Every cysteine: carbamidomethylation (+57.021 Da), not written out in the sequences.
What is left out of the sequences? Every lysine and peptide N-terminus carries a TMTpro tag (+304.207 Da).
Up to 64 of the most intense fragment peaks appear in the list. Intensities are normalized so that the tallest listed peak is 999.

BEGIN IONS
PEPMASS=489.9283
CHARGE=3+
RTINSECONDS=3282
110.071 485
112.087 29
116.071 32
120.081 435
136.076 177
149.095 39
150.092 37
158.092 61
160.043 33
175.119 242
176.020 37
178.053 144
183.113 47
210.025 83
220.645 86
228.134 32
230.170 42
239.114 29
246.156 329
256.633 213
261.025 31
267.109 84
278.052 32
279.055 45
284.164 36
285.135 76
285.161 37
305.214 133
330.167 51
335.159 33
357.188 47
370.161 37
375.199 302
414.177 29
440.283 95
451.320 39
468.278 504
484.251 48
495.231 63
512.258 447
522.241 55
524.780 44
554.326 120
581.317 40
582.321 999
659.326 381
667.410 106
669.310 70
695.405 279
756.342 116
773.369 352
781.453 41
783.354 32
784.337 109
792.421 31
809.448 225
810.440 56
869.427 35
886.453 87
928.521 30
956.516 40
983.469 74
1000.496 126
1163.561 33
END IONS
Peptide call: YNLNFHEAR - 99%
Modifications: only the fixed ones; Monoisotopic mass: 1466.7591 Da; Backbone bonds with an ion: 8 of 8; Organism: Mus musculus; Neutral mass: 1466.763 Da
Peak labels:
110.071 imm(H)
112.087 imm(R-NH3)
120.081 imm(F)
136.076 imm(Y)
158.092 y1-NH3
175.119 y1
228.134 internal NL
239.114 internal HE-CO
246.156 y2
256.633 y4^2
267.109 internal HE
285.135 internal FH
305.214 whole tag
330.167 y5^2
357.188 y3-H2O
375.199 y3
414.177 internal FHE
440.283 a1
468.278 b1
484.251 precursor-NH3^3
495.231 y4-NH3
512.258 y4
554.326 a2
582.321 b2
659.326 y5
667.410 a3
695.405 b3
756.342 y6-NH3
773.369 y6
781.453 a4
792.421 b4-NH3
809.448 b4
869.427 y7-NH3
886.453 y7
928.521 a5
956.516 b5
983.469 y8-NH3
1000.496 y8

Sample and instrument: The study covers Acyrthosiphon pisum and Mus musculus. Recorded for this sample: material: tissue membrane protein fraction (pooled TMT mix of six tissues); tmt channels: kidney, heart, brain, liver, brown adipose tissue, white adipose tissue (2 replicates each), tissue mixture; extract: SDC-ACE enriched de-palmitoylated peptides; method: TMTpro labelling, high pH RP fractionation, Orbitrap Exploris 480, HCD; fraction: high pH fraction 04. Protein cleavage by trypsin. Ions fragmented via HCD.